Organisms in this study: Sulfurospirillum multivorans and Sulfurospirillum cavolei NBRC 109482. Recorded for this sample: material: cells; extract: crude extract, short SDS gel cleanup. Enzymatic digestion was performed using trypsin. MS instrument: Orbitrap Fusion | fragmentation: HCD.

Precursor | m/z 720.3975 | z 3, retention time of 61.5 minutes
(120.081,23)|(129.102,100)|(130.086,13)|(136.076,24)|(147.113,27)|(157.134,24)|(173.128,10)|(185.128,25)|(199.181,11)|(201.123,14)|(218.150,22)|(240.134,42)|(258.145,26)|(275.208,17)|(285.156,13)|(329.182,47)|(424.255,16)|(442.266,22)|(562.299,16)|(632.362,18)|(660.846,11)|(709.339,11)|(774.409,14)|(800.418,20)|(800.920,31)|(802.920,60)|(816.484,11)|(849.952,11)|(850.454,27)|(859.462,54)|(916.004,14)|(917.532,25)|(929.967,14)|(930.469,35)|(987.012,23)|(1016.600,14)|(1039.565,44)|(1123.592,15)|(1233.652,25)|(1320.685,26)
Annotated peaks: 147.113 y1 +K, 275.208 y2 +K, 632.362 y5 +ELD, 816.484 y7 +AI, 917.532 y8 +T, 1016.600 y9 +V, 1233.652 y11 +GC(cam), 1320.685 y12 +S, 660.846 y12 2+, 774.409 y15 2+ +GGL, 802.920 y16 2+ +G, 859.462 y17 2+ +I, 916.004 y18 2+ +I, 258.145 b3 +GTV, 329.182 b4 +A, 442.266 b5 +I, 129.102 y1-H2O, 130.086 y1-NH3, 850.454 y17-H2O 2+, 240.134 b3-H2O, 424.255 b5-H2O, 157.134 internal-AI-CO, 173.128 internal-TV-CO, 185.128 internal-AI, 201.123 internal-TV, 285.156 internal-IGGG
Assignment: GTVAIIGGGLSGC(cam)VTAIELDKK
Reliability: very high
Runners-up: -
Mods: carbamidomethylation on C13; Molecular formula: C93H163N25O31S; Precursor mass error: +1.8 ppm; Explained intensity: 70%; Backbone bonds with an ion: 13 of 21; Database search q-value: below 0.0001; Protein match: FeS oxidoreductase (SMUL_2100, A0AA86AM59); Protein positions: 109-130; Protein's organism: Sulfurospirillum multivorans; Precursor neutral mass: 2158.171 Da